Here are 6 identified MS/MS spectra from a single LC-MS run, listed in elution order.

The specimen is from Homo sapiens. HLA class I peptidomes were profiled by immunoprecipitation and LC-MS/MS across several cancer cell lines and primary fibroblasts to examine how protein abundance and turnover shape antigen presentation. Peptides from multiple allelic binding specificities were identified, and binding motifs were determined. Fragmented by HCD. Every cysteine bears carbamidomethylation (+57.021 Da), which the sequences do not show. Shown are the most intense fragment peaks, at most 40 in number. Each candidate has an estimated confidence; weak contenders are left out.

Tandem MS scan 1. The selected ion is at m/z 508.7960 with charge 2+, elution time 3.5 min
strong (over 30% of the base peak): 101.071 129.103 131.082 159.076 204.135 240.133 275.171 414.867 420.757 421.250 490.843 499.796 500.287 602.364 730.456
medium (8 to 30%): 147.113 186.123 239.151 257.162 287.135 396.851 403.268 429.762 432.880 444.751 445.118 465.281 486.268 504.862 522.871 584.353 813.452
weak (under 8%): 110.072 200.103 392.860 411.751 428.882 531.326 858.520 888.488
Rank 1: SAQKAQKAGK
Probability: 99%
Precursor error: +0.0 ppm
Species: Homo sapiens
Ions assigned:
m/z 129.103: y1-H2O+
m/z 602.364: y6+
m/z 730.456: y7+
m/z 101.071: Imm-Q
m/z 499.796: p-H2O++
m/z 421.250: y8-NH3++
m/z 500.287: p-NH3++
m/z 159.076: b2+
m/z 204.135: y2+
m/z 131.082: a2+
m/z 275.171: y3+
m/z 429.762: y8++
m/z 465.281: y9++
m/z 403.268: y4+
m/z 287.135: b3+
m/z 147.113: y1+
m/z 257.162: y3-H2O+
m/z 813.452: b8+
m/z 486.268: b5+
m/z 186.123: y2-H2O+
m/z 531.326: y5+
m/z 200.103: int AQ
m/z 858.520: y8+

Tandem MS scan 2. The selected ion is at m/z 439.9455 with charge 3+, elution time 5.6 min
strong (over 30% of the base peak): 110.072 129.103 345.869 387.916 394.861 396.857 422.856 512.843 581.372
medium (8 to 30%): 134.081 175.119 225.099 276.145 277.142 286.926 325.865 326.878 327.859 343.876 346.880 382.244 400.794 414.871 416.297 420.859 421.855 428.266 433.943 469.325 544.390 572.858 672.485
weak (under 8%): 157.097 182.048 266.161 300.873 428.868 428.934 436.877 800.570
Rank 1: GVHSHKKKKIR
Probability: 99%
Precursor error: -0.5 ppm
Species: Homo sapiens
Ions assigned:
m/z 129.103: a2+
m/z 387.916: y9+++
m/z 110.072: Imm-H
m/z 512.843: y8++
m/z 581.372: y9++
m/z 544.390: y4+
m/z 225.099: int HS
m/z 672.485: y5+
m/z 469.325: y7++
m/z 175.119: y1+
m/z 400.794: y6++
m/z 433.943: p-H2O+++
m/z 416.297: y3+
m/z 276.145: b3-H2O+
m/z 572.858: y9-NH3++
m/z 157.097: b2+
m/z 266.161: a3+
m/z 800.570: y6+

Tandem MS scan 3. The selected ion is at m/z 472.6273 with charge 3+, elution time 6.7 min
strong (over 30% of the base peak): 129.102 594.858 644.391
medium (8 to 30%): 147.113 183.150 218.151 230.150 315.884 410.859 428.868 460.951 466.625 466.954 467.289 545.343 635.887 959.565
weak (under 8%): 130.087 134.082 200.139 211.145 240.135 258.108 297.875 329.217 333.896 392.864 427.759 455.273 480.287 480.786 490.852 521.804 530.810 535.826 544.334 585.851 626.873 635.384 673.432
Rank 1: KVTKSAQKAQKAK
Probability: 99%
Precursor error: -1.4 ppm
Ions assigned:
m/z 129.102: y1-H2O+
m/z 594.858: y11++
m/z 644.391: y12++
m/z 467.289: p-NH3+++ isotope
m/z 466.954: p-NH3+++
m/z 545.343: y5+
m/z 218.151: y2+
m/z 230.150: int TK
m/z 147.113: y1+
m/z 635.887: y12-NH3++
m/z 959.565: y9+
m/z 466.625: p-H2O+++
m/z 626.873: b12-NH3++
m/z 130.087: y1-NH3+
m/z 544.334: y10++
m/z 673.432: y6+
m/z 585.851: y11-H2O++
m/z 635.384: b12++
m/z 211.145: b2-NH3+
m/z 535.826: b10++
m/z 480.786: y9++ isotope
m/z 200.139: y2-H2O+
m/z 480.287: y9++
m/z 427.759: b8-NH3++
m/z 329.217: b3+

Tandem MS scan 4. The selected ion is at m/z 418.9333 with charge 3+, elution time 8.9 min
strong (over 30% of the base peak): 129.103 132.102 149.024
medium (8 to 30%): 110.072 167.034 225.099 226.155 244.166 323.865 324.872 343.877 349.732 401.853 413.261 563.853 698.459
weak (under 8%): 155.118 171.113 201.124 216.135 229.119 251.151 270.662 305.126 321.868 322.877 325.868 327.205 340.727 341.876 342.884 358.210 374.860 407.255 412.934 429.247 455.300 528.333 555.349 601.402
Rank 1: KAASKAPTKKPK
Probability: 99%
Precursor error: -3.1 ppm
Species: Homo sapiens
Ions assigned:
m/z 129.103: y1-H2O+
m/z 563.853: y11++
m/z 698.459: y6+
m/z 413.261: p-NH3+++
m/z 349.732: y6++
m/z 244.166: y2+
m/z 226.155: y2-H2O+
m/z 455.300: int PTKK
m/z 358.210: b4+
m/z 412.934: p-H2O+++
m/z 340.727: y6-H2O++
m/z 327.205: int PTK
m/z 601.402: y5+
m/z 270.662: b6-NH3++
m/z 528.333: y10++

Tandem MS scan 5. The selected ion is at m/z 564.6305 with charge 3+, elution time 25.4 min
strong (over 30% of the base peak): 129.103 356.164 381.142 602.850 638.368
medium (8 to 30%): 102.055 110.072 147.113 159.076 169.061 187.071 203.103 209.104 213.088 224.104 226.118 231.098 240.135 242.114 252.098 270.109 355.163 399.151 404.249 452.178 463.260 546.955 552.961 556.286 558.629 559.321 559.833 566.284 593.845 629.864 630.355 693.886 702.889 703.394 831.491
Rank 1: EGTEASASKGLEKKEK
Probability: 90%
Precursor error: -2.4 ppm
Species: Homo sapiens
Ions assigned:
m/z 129.103: y1-H2O+
m/z 638.368: y12++
m/z 602.850: y11++
m/z 102.055: a1+
m/z 831.491: y7+
m/z 270.109: b3-H2O+
m/z 629.864: y12-NH3++
m/z 703.394: y13++ isotope
m/z 558.629: p-H2O+++
m/z 231.098: int TE
m/z 702.889: y13++
m/z 693.886: y13-H2O++
m/z 593.845: y11-H2O++
m/z 213.088: int TE-H2O
m/z 399.151: b4-H2O+
m/z 203.103: int TE-CO
m/z 169.061: b2-H2O+
m/z 159.076: a2+
m/z 147.113: y1+
m/z 404.249: y3+
m/z 187.071: b2+

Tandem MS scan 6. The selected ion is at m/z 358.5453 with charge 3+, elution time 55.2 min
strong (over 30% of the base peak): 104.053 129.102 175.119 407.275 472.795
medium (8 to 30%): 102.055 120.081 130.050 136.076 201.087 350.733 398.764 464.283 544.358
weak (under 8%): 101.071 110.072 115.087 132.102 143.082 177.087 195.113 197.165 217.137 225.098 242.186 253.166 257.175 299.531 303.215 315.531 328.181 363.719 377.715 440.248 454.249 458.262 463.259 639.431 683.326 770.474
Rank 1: (+42.01)-SMLRLQKR
Probability: 99%
Precursor error: -3.2 ppm
Species: Homo sapiens
Ions assigned:
m/z 407.275: y6++
m/z 472.795: y7++
m/z 104.053: Imm-M
m/z 175.119: y1+
m/z 102.055: a1+
m/z 130.050: b1+
m/z 398.764: y6-NH3++
m/z 350.733: y5++
m/z 464.283: y7-NH3++
m/z 544.358: y4+
m/z 315.531: y7+++
m/z 303.215: y2+
m/z 101.071: Imm-Q